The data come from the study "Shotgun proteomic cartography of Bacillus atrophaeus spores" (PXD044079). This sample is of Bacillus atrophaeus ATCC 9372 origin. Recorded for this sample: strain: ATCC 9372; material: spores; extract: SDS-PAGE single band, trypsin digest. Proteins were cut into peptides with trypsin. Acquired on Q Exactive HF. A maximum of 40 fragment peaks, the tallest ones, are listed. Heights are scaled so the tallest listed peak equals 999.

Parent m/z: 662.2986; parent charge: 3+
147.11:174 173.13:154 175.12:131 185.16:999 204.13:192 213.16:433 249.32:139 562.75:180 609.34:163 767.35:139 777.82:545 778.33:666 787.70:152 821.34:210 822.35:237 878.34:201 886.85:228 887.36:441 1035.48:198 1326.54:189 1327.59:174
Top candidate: IVMSPMC(+57.02)MYSSHNKDGK
Certainty: 90%
Monoisotopic mass: 1983.8675 Da
Precursor mass error: +3.3 ppm
Matched intensity: 75%
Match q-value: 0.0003
Protein: NADPH dehydrogenase (namA, A0ABM5LYM7)
Protein positions: 20-36
Taxon: Bacillus atrophaeus
Measured neutral mass: 1983.874 Da
Order taken from the database: I1-V2, P5-M6, C7-M8, Y9-D15
Fragment annotation: [(147.11, "y1"), (185.16, "a2"), (204.13, "y2"), (213.16, "b2"), (777.82, "y13^2+"), (778.33, "y13^2+ isotope"), (821.34, "y14^2+"), (878.34, "y15-17^2+"), (886.85, "y15^2+"), (887.36, "y15^2+ isotope"), (1035.48, "y9"), (1326.54, "y11")]